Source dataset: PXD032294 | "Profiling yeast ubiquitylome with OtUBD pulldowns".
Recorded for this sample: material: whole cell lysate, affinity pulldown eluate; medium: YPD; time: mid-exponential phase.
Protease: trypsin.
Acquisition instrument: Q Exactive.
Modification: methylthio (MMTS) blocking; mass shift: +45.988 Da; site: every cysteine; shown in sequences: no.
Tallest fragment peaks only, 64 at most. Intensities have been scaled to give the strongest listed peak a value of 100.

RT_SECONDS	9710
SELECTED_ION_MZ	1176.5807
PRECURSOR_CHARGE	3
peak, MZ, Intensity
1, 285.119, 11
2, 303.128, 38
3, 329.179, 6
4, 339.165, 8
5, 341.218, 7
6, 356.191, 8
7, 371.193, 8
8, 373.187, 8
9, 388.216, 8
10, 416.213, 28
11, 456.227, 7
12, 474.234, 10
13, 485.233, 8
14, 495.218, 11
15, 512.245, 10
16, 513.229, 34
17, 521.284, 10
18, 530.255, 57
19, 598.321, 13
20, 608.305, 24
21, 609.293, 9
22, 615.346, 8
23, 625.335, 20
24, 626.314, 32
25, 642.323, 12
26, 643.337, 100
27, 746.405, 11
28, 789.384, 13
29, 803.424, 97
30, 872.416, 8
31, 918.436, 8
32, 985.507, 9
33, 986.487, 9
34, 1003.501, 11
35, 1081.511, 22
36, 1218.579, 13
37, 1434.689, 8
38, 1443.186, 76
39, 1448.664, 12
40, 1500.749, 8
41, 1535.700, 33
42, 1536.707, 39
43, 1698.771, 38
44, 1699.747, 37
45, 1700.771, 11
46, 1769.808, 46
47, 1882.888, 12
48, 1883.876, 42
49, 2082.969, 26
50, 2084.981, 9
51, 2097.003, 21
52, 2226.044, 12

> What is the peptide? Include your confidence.
SSQLNIPQFTSVETLLAYSTEHYDGPQSSLSK (secure)

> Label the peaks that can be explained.
285.119 -> b3-H2O, 303.128 -> b3, 329.179 -> internal SQL, 341.218 -> internal LNI, 356.191 -> internal QLN, 373.187 -> internal PQF, 388.216 -> a4, 416.213 -> b4, 474.234 -> internal PQFT, 512.245 -> b5-H2O, 513.229 -> b5-NH3, 521.284 -> y5, 530.255 -> b5, 615.346 -> a6, 625.335 -> b6-H2O, 626.314 -> b6-NH3, 643.337 -> b6, 746.405 -> y7, 803.424 -> y8, 918.436 -> y9, 1081.511 -> y10, 1218.579 -> y11, 1434.689 -> y26-NH3++, 1443.186 -> y26++, 1448.664 -> y13, 1535.700 -> y14, 1536.707 -> y14 13C, 1698.771 -> y15, 1769.808 -> y16, 1882.888 -> y17, 2097.003 -> y19, 2226.044 -> y20

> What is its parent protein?
Protein SGE1 (SGE1, P33335), residues 472 to 503.

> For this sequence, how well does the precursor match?
By calculation the m/z is 1176.5774, which means an error of +2.8 ppm.

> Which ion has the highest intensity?
Peak at m/z 643.337, assigned b6: the first 6 residues (SSQLNI), charge 1+.